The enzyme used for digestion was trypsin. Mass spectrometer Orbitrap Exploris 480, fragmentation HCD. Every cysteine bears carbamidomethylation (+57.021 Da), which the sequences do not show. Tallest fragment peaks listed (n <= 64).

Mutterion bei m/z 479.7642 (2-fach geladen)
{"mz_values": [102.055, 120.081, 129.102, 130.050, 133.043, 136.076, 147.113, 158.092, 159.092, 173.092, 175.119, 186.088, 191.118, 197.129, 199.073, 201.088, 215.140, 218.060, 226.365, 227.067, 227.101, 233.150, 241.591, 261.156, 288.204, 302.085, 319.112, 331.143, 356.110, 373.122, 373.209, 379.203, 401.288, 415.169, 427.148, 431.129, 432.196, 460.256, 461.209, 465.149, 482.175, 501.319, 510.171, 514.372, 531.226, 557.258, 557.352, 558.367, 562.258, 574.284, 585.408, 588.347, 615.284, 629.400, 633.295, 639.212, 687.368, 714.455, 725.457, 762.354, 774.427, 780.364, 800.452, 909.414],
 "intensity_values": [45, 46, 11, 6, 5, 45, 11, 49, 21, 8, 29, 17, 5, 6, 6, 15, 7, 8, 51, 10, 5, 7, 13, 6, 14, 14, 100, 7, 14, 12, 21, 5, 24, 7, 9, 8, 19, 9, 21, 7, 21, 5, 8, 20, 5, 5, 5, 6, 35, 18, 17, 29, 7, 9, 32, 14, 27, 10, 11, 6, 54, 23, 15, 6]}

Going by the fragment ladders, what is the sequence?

The precursor ion at m/z 479.7642 carries charge 2+, so its neutral mass is 957.514 Da.

Reading from the C-terminal end, the y series starts at water plus a proton (19.018):
y1 175.119: +156.101 = R
y2 288.204: +113.085 = L/I
y3 401.288: +113.084 = L/I
y4 514.372: +113.084 = L/I
y5 585.408: +71.036 = A
y6 714.455: +129.047 = E
MH+ exceeds the last y ion by 244.07, corresponding to a gap, perhaps D + E

Sequence with mass gaps: {244.07}EALLLR. Each L may be isoleucine.

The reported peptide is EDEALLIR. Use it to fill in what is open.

ED weighs 244.070, for the gap of 244.07.
Its calculated mass is 957.513 Da, and the precursor gives 957.514.

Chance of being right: 99%
Explained peaks: a1 102.055 | y1-NH3 158.092 | y1 175.119 | b2-H2O 227.067 | y2 288.204 | b3-H2O 356.110 | y3 401.288 | b4-H2O 427.148 | y4 514.372 | y5 585.408 | y6 714.455